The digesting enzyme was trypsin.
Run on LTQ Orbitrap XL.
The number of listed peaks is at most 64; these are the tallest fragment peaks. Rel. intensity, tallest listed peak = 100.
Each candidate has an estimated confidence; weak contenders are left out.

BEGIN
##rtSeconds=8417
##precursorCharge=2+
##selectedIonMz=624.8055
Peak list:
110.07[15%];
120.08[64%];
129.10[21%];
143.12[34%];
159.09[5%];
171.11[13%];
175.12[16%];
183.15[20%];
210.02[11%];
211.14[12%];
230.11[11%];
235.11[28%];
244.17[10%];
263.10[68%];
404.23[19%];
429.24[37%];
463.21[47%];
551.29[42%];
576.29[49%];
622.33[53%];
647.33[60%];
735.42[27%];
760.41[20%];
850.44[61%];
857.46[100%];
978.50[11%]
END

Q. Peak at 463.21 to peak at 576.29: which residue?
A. The interval measures 113.08 and matches leucine or isoleucine (L/I), residue mass 113.08.

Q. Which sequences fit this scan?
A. FDEPLALAC[+57.0215]GR
Posterior probability: 99%

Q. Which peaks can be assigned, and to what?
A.
857.46 y8
263.10 b2
120.08 imm. F
647.33 y6
576.29 y5
463.21 y4
429.24 y8++
235.11 a2
183.15 internal PL-CO
760.41 y7
175.12 y1
211.14 internal PL
Probable co-eluting peptide: GLTQDLAFGTAR [z=2] - b2 171.11, y4 404.23, y5 551.29, y6 622.33, y7 735.42, y8 850.44, y9 978.50